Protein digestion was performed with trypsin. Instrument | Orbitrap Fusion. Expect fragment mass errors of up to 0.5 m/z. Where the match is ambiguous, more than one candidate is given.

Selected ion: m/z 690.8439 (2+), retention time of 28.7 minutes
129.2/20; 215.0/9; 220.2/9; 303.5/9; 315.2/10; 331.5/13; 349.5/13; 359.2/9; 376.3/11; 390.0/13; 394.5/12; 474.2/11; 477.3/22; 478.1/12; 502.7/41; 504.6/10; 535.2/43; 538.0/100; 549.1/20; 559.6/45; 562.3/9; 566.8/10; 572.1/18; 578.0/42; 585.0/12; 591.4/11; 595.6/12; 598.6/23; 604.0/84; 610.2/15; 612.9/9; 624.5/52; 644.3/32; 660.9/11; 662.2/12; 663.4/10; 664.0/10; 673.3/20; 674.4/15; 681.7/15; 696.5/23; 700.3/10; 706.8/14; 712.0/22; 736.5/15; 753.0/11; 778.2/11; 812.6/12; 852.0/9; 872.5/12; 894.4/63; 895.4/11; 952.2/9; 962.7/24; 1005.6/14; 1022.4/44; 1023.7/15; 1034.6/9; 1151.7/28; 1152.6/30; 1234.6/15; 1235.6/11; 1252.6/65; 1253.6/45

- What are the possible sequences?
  {"KTEQGTSMELTR": 0.99}

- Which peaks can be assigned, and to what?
  y6 (736.5), y8 (894.4), y9 (1022.4), y10 (1151.7), y11 (1252.6), b3 (359.2), b11++ (604.0), y9-NH3 (1005.6), y11-H2O (1234.6), parent-H2O++ (681.7), y8 M+1 (895.4), y11-H2O M+1 (1235.6), y11 M+1 (1253.6)

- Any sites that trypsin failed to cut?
  Number missed: 1, directly after K1.